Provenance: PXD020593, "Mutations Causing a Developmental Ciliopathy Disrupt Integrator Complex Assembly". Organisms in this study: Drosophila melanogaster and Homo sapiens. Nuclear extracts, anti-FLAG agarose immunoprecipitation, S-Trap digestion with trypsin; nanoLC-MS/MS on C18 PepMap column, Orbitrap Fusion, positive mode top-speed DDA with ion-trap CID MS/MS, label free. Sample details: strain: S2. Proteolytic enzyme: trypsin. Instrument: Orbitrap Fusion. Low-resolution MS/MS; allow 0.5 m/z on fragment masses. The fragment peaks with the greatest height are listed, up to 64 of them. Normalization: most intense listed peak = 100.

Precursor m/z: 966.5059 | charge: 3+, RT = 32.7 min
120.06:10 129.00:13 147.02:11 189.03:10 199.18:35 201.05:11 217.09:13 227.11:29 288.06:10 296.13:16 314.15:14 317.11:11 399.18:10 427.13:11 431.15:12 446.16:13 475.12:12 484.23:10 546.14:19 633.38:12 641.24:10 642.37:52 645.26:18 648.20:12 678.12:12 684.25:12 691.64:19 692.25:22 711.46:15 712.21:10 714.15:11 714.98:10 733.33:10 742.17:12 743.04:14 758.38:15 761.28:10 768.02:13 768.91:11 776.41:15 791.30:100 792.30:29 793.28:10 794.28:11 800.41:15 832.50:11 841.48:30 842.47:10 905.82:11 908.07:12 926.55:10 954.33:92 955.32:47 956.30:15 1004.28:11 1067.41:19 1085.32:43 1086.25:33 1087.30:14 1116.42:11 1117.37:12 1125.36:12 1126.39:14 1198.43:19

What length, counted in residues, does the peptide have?
Length: 26 residues.

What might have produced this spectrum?
ILSIMNKPAVTDVTSELMYPTFEAVK
Confidence in the match: confident, 99%

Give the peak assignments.
imm F	120.06
y1-18	129.00
y1	147.02
a2	199.18
b2	227.11
b3-18	296.13
b3	314.15
y3	317.11
a4	399.18
b4	427.13
y4	446.16
b12^2	642.37
b13^2	692.25
b14-18^2	733.33
b14^2	742.17
y13^2	758.38
y7	791.30
y7 iso1	792.30
b7	800.41
b16-18^2	841.48
y8	954.33
y8 iso1	955.32
b10 or y9-18	1067.41
y9	1085.32
y9 iso1	1086.25
y10	1198.43

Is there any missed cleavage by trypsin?
Zero.